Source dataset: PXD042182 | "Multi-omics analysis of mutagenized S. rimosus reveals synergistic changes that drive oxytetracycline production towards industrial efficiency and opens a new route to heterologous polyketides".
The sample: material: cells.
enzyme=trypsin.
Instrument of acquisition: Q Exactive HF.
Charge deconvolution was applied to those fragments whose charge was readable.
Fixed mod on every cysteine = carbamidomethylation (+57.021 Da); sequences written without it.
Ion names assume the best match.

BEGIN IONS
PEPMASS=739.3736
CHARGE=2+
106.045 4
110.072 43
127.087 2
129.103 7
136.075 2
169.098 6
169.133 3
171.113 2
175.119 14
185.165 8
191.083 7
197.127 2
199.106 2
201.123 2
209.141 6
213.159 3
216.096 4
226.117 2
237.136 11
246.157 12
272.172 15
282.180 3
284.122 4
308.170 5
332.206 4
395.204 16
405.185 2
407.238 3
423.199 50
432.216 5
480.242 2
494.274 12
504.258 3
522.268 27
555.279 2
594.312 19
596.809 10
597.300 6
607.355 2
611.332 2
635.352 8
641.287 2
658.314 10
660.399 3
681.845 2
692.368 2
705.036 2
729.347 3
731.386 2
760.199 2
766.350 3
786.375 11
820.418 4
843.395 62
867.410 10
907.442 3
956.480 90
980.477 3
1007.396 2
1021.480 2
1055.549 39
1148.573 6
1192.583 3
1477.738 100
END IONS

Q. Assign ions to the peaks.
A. 175.119 = y1 +R, 246.157 = y2 +A, 432.216 = y4 +GE, 658.314 = y6 +PE, 729.347 = y7 +A, 786.375 = y8 +G, 843.395 = y9 +G, 956.480 = y10 +L, 1055.549 = y11 +V, 596.809 = y12++ +H, 423.199 = b4, 522.268 = b5 +V, 635.352 = b6 +L, 692.368 = b7 +G, 641.287 = y6-NH3, 405.185 = b4-H2O, 504.258 = b5-H2O, 731.386 = b8-H2O, 395.204 = a4, 494.274 = a5, 607.355 = a6, 1477.738 = prec, 169.098 = internal AP, 171.113 = internal GL, 185.165 = internal VL-CO, 209.141 = internal HV-CO, 213.159 = internal VL, 226.117 = internal GAP, 237.136 = internal HV, 284.122 = internal PEG, 308.170 = internal GLH, 407.238 = internal GLHV, 110.072 = immonium H

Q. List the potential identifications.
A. DGLHVLGGAPEGEAR
Assignment confidence: very strong